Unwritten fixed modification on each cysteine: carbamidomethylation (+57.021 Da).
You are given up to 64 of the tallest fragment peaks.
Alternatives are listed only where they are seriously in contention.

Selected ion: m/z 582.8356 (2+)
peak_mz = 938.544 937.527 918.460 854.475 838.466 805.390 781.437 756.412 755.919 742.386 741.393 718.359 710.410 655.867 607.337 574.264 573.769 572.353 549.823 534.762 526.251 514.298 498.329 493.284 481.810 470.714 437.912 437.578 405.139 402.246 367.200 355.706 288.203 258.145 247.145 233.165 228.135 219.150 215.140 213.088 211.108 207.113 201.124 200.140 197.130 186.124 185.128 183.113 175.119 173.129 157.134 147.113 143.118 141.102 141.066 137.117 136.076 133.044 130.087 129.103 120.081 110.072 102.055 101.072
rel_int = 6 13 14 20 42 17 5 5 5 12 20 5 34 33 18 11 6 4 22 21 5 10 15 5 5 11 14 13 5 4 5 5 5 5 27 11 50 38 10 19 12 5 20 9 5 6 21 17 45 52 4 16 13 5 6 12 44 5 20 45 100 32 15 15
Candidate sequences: {"LNVGAPDVTLR[+10.0083]": "99%"}
Mods: a heavy SILAC label on R11; Monoisotopic mass: 1163.6538 Da
Peak assignments: 185.128 y1, 200.140 a2, 211.108 b2-17, 228.135 b2, 355.706 y6^2+, 367.200 b4-17, 498.329 y4, 710.410 y6, 781.437 y7, 838.466 y8, 937.527 y9

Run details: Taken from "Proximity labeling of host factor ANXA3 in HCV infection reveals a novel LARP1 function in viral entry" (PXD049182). Experimental condition: organism: Homo sapiens; hepatitis C virus; strain: Huh7.5; material: cell lysate streptavidin pull-down; extract: biotinylated proteins, streptavidin enrichment, in-gel trypsin digest. Cleaved with trypsin. Instrument: Q Exactive (fragmentation by HCD).